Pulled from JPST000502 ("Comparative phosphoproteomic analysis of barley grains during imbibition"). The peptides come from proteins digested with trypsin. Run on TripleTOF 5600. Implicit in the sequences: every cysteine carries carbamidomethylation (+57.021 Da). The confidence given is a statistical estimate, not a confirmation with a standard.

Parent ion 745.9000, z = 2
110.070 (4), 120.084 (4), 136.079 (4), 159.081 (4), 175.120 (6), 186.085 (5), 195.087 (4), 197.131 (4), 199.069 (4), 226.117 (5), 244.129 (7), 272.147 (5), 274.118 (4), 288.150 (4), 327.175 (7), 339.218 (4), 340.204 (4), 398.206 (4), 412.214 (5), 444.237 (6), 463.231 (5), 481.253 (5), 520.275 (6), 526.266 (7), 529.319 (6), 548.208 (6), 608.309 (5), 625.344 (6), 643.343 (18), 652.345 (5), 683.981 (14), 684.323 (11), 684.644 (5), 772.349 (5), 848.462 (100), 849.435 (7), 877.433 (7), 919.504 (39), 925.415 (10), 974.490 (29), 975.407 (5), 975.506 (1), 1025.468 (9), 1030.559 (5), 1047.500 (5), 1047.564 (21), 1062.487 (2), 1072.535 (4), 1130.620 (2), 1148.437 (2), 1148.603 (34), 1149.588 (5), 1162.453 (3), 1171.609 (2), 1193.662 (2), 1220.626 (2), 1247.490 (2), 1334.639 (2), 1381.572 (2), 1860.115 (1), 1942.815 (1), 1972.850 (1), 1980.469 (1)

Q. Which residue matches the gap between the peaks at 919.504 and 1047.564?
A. Gap: 128.060 | Match: glutamine (Q) | Residue mass: 128.059

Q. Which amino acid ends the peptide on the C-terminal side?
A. Arginine, R.

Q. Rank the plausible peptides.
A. GVSVTQAPVTATGFR
Certainty: confident, 99%

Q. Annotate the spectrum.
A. 175.12 y1 | 197.13 int. PV | 226.12 b3-H2O | 244.13 b3 | 398.21 int. TQAP | 463.23 y4-NH3 | 643.34 b7 | 652.35 y6 | 848.46 y8 | 919.50 y9 | 1047.56 y10 | 1148.60 y11

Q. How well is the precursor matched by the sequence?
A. The theoretical m/z is 745.9017, which gives an error of -2.3 ppm.

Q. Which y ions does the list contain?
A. y1, y6, y8, y9, y10 and y11.

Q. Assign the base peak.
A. You are looking at y8 at m/z 848.462, which corresponds to the last 8 residues (PVTATGFR), charge 1+.